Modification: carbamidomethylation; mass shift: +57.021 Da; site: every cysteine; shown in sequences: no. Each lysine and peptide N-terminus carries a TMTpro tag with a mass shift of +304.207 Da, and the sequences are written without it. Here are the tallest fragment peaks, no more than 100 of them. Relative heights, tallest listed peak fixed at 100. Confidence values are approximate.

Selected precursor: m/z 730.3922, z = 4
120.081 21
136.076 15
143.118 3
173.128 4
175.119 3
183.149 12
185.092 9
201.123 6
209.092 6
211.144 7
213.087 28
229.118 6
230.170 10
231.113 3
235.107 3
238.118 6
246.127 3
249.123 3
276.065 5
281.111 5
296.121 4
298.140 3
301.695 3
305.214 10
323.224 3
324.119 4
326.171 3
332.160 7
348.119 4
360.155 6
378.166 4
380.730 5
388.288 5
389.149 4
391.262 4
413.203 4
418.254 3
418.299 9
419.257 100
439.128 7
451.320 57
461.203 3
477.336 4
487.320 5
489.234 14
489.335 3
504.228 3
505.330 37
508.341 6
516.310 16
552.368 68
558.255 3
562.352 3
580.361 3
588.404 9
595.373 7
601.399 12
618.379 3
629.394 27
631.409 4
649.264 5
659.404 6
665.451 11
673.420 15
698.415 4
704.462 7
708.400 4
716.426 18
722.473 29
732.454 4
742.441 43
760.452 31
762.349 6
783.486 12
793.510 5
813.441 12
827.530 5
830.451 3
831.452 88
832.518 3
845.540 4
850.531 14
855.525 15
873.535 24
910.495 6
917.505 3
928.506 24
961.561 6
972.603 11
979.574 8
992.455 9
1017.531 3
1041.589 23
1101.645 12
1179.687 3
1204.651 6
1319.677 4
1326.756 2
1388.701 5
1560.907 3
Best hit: NPLSDPLYDCIFTVEGAGLTK
Est. probability: 0.99
Not ruled out: none
Formula: C119[13C]14H210N26[15N]4O40S
Precursor error: +0.2 ppm
Matched intensity: 64%
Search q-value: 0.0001
From protein: Protein-glutamine gamma-glutamyltransferase 2 (Tgm2, P21981)
Residues: 610-630
Neutral mass: 2917.540 Da
Order not shown by the fragments: C10-I11, T13-V14
Peak annotations: 451.320 is y1+ +K, 552.368 is y2+ +T, 665.451 is y3+ +L, 722.473 is y4+ +G, 793.510 is y5+ +A, 850.531 is y6+ +G, 979.574 is y7+ +E, 1179.687 is y9+ +TV, 1326.756 is y10+ +F, 419.257 is b1+ +N, 516.310 is b2+ +P, 629.394 is b3+ +L, 716.426 is b4+ +S, 831.452 is b5+ +D, 928.506 is b6+ +P, 1041.589 is b7+ +L, 1204.651 is b8+ +Y, 1319.677 is b9+ +D, 704.462 is y4-H2O+, 832.518 is y6-H2O+, 961.561 is y7-H2O+, 698.415 is b4-H2O+, 813.441 is b5-H2O+, 910.495 is b6-H2O+, 391.262 is a1+, 601.399 is a3+, 173.128 is internal-LS-CO, 183.149 is internal-PL-CO, 185.092 is internal-DP-CO, 201.123 is internal-LS, 211.144 is internal-PL, 213.087 is internal-DP, 229.118 is internal-VE, 231.113 is internal-FT-H2O, 249.123 is internal-FT, 276.065 is internal-DC, 326.171 is internal-DPL, 389.149 is internal-DCI, 413.203 is internal-PLSD, 439.128 is internal-YDC, 489.234 is internal-DPLY, 649.264 is internal-PLYDC, 762.349 is internal-PLYDCI, 120.081 is imm(F), 136.076 is imm(Y), 305.214 is cleaved tag

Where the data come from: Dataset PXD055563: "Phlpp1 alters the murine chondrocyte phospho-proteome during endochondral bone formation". The sample was obtained from Mus musculus. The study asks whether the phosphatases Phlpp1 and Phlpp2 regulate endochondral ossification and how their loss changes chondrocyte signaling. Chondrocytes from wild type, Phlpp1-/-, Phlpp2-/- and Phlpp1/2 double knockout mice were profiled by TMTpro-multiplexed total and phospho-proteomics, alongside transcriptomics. Sample conditions: material: chondrocytes; extract: total protein (unenriched); fraction: 07. Digestion of the proteins employed trypsin. Recorded on Orbitrap Fusion Lumos.